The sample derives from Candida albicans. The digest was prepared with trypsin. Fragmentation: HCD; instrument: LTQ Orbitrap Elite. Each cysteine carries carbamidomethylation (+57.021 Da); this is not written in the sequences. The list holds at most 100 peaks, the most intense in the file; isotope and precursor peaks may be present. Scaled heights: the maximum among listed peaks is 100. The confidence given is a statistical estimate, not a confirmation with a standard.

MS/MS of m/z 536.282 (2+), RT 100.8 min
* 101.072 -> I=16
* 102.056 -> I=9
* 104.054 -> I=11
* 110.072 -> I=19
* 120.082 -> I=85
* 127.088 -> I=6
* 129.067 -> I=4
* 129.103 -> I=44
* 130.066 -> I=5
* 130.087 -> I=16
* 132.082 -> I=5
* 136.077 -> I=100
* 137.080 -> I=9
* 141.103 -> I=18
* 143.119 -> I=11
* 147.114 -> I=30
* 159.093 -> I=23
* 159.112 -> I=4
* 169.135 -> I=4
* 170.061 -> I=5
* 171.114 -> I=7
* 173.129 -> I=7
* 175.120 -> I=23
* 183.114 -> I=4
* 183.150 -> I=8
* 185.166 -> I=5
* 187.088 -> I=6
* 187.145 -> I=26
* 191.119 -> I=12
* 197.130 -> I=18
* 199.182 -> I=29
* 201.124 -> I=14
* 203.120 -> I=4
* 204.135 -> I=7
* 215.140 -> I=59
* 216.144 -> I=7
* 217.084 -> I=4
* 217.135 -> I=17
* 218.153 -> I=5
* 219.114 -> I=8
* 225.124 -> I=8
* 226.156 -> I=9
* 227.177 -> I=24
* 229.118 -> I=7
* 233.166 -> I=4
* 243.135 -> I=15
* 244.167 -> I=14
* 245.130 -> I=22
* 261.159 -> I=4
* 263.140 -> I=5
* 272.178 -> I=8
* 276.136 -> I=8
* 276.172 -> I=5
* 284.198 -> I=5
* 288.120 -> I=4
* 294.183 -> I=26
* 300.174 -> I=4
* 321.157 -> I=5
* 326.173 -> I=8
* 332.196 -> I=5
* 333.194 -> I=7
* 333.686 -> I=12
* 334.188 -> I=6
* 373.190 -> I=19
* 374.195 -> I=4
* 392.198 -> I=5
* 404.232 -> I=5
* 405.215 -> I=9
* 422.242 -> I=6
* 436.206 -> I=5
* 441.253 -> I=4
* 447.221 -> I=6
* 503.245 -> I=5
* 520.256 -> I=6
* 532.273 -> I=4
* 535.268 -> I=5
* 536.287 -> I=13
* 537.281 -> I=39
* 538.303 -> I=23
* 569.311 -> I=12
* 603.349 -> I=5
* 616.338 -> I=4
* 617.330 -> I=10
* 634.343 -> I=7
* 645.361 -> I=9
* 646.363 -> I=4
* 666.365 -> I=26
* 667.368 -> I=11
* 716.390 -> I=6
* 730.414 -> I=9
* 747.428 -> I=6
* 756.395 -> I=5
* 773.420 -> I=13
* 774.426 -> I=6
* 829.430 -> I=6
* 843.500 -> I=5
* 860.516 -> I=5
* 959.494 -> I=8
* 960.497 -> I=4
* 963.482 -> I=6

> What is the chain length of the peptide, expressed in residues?
It contains 8 residues.

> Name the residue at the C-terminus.
Residue: lysine (K).

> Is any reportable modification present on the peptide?
Modifications to report: none.

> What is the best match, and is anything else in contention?
ELYPFQFK
ID confidence: 0.99

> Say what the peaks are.
136.077 -> immonium Y; 120.082 -> immonium F; 215.140 -> a(2); 129.103 -> y(1)-H2O; 147.114 -> y(1); 666.365 -> y(5); 294.183 -> y(2); 373.190 -> int(PFQ); 130.087 -> y(1)-NH3; 101.072 -> immonium Q; 243.135 -> b(2); 333.686 -> y(5)^2; 569.311 -> y(4); 667.368 -> y(5)+i; 102.056 -> a(1); 405.215 -> y(3)-NH3; 137.080 -> immonium Y+i; 225.124 -> b(2)-H2O; 216.144 -> a(2)+i; 334.188 -> y(5)^2+i; 829.430 -> y(6); 520.256 -> int(PFQF); 422.242 -> y(3); 404.232 -> y(3)-H2O; 276.172 -> y(2)-H2O; 374.195 -> int(PFQ)+i

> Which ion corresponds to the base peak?
What appears at m/z 136.077 is immonium Y, namely the immonium ion of tyrosine.